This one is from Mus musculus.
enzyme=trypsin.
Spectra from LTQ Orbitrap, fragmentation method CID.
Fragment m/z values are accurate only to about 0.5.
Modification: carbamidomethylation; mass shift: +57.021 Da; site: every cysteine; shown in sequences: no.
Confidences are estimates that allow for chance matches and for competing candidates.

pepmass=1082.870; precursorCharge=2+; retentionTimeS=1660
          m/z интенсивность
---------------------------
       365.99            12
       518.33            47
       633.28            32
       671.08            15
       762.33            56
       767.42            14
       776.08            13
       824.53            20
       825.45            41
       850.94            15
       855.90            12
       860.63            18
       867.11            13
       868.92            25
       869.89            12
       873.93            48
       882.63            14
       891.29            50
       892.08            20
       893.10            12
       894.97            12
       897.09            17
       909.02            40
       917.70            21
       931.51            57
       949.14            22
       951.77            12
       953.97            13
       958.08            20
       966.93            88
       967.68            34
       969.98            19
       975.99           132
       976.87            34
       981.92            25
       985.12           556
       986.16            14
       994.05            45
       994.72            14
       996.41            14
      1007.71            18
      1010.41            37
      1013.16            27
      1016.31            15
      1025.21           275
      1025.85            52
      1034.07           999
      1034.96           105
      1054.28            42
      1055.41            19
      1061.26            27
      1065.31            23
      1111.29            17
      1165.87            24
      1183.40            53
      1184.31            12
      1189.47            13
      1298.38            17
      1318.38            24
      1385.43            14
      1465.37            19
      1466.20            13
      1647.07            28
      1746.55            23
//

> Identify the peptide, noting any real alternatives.
TMADNS(ph)S(ph)DEYEEDNKEK
Probability: 99%
Not ruled out: -

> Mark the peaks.
518.33 (y4+); 633.28 (y5+); 762.33 (y6+); 873.93 (y13++); 891.29 (y7+); 917.70 (y15-H3PO4++); 931.51 (y14++); 966.93 (y15++); 981.92 (b8+); 1013.16 (b9-H3PO4+); 1034.07 (parent-H3PO4++); 1054.28 (y8+); 1055.41 (y8+ M+1); 1183.40 (y9+); 1184.31 (y9+ M+1); 1746.55 (y13+)

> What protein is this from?
Intraflagellar transport protein 46 homolog (Ift46, A0A5F8MPR6), residues 51 to 67.

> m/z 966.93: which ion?
m/z 966.93 corresponds to y15++, i.e. the last 15 residues (ADNSSDEYEEDNKEK), charge 2+.

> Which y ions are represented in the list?
y4, y5, y6, y7, y8, y9, y13, y14 and y15.

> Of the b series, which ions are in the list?
b8.